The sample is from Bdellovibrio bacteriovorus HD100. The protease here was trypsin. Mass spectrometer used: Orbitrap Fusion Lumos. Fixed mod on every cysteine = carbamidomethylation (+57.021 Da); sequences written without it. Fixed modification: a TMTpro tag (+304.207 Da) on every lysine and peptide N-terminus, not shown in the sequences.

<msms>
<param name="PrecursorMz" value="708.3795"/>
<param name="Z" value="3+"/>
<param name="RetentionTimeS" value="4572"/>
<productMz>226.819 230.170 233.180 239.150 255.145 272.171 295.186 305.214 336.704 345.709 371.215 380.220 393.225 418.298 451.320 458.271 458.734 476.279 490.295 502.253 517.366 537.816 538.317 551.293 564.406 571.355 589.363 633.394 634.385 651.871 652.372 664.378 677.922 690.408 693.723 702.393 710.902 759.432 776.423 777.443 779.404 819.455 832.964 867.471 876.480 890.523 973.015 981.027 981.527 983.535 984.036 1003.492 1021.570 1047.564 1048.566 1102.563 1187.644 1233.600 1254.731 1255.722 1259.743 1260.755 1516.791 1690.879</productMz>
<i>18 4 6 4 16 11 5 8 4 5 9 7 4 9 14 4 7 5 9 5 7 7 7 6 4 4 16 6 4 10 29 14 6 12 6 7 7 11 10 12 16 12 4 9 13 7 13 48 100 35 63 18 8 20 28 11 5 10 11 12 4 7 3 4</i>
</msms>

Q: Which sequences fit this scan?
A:
1) QGVTSIMVSHDLSAAFR (0.99)

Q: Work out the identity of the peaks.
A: 1003.49 = y9, 779.40 = y7, 589.36 = b3, 664.38 = y6, 777.44 = b5, 690.41 = b4, 1102.56 = y10, 759.43 = b5-H2O, 1233.60 = y11, 490.30 = b2, 1021.57 = b7, 305.21 = tag ion, 890.52 = b6, 458.73 = y8(2+), 551.29 = y5, 502.25 = y9(2+), 571.36 = b3-H2O, 393.23 = y3